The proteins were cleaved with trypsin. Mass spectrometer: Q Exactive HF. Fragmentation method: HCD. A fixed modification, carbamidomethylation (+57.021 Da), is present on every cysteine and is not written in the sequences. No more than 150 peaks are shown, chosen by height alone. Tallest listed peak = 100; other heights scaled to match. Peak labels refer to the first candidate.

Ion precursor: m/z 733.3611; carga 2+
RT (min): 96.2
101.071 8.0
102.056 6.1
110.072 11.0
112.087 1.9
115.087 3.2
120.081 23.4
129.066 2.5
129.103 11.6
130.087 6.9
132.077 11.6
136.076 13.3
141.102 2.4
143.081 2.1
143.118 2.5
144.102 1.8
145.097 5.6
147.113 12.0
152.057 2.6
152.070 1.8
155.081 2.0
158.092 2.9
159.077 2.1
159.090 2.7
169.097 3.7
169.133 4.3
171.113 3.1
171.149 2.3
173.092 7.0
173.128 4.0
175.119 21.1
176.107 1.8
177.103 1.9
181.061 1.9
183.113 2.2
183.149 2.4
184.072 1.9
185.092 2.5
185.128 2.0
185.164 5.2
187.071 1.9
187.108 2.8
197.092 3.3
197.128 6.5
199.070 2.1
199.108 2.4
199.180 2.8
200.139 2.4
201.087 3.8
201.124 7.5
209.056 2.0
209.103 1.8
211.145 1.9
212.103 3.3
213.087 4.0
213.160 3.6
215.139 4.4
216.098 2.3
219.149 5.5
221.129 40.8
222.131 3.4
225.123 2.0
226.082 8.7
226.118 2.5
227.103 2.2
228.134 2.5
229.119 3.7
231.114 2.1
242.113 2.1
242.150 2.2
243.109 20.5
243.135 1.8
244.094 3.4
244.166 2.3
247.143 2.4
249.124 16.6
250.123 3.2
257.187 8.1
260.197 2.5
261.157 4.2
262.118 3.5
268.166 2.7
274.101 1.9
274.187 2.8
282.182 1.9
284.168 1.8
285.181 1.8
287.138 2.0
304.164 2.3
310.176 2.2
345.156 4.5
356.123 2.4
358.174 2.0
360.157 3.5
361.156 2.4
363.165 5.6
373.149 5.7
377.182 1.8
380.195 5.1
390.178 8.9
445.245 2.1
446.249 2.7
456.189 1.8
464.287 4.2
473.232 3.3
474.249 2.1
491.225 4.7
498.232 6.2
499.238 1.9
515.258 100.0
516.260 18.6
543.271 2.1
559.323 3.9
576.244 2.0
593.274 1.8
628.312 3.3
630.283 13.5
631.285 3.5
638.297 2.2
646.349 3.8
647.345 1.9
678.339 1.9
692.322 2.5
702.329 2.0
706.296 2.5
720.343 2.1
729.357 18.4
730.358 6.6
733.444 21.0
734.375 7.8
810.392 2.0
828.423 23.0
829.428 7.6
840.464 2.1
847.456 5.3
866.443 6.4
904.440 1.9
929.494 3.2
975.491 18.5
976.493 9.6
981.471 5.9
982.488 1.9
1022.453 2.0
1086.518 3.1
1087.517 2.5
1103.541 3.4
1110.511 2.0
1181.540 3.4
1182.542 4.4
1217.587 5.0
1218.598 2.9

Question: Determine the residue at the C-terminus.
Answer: Arginine, symbol R.

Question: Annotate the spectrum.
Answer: 175.12 is y1 +R | 304.16 is y2 +E | 515.26 is y4 +PN | 630.28 is y5 +D | 729.36 is y6 +V | 828.42 is y7 +V | 975.49 is y8 +F | 1103.54 is y9 +Q | 1217.59 is y10 +N | 249.12 is b2 +TF | 363.17 is b3 +N | 491.23 is b4 +Q | 638.30 is b5 +F | 158.09 is y1-NH3 | 287.14 is y2-NH3 | 498.23 is y4-NH3 | 1086.52 is y9-NH3 | 543.27 is y9-H2O++ | 231.11 is b2-H2O | 345.16 is b3-H2O | 720.34 is b6-NH3 | 221.13 is a2 | 185.09 is DP-CO internal | 212.10 is PN internal | 213.09 is DP internal | 216.10 is NE-CO internal | 219.15 is FV-CO internal | 226.08 is NE-H2O internal | 243.11 is NQ internal | 244.09 is NE internal | 247.14 is FV internal | 262.12 is FN internal | 390.18 is FNQ internal | 101.07 is imm Q | 102.06 is imm E | 112.09 is imm R-NH3 | 120.08 is imm F | 222.13 is a2 13C | 499.24 is y4-NH3 13C | 516.26 is y4 13C | 631.29 is y5 13C | 730.36 is y6 13C | 829.43 is y7 13C | 976.49 is y8 13C | 1087.52 is y9-NH3 13C | 1218.60 is y10 13C

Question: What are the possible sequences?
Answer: TFNQFVVDPNER 99%

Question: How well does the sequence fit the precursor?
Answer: Against the calculated m/z of 733.3571, the error is +5.4 ppm.

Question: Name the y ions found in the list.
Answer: y1, y2, y4, y5, y6, y7, y8, y9 and y10.